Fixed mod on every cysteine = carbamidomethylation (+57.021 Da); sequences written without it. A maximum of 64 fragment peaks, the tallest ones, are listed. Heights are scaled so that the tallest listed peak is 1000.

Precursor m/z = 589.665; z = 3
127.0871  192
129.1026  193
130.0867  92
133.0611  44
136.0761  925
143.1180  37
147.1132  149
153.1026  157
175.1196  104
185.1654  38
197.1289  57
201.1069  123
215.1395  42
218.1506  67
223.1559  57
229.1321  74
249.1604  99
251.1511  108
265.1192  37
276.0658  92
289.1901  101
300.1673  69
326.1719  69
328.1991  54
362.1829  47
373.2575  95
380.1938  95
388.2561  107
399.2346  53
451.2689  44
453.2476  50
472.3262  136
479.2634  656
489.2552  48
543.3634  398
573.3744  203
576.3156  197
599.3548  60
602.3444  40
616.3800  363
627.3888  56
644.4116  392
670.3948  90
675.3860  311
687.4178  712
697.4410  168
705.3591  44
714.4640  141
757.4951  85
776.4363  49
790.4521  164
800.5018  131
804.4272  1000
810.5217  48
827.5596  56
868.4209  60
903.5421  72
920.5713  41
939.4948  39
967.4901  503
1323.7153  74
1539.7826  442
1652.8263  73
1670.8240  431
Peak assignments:
129.10,y1-H2O
130.09,y1-NH3
136.08,immonium Y
147.11,y1
197.13,int. VP
218.15,y2
223.16,a2
229.13,int. GK(carb)
251.15,b2
289.19,y3
300.17,int. AGK(carb)
326.17,int. EVP
328.20,int. GK(carb)V
362.18,b3-H2O
380.19,b3
388.26,y4
399.23,int. AGK(carb)V
451.27,a4
479.26,b4
576.32,b5
599.35,y6-NH3
616.38,y6
670.39,y7-NH3
675.39,b6
687.42,y7
776.44,a7
800.50,y8
804.43,b7
939.49,a8
967.49,b8
Match: HIEVPVEYIAGK(carb)VAAK
Estimated confidence: 90%
PTMs: carbamylation on K12 | Explained intensity: 60% | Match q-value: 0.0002 | Neutral mass: 1765.973 Da | Stretches of unproven order: H1-I2, G11-K12

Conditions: The material is from Enterobacter cloacae. Digestion enzyme: trypsin. Instrument of acquisition: Q Exactive Plus. Note that fragments of known charge are reported as if singly charged.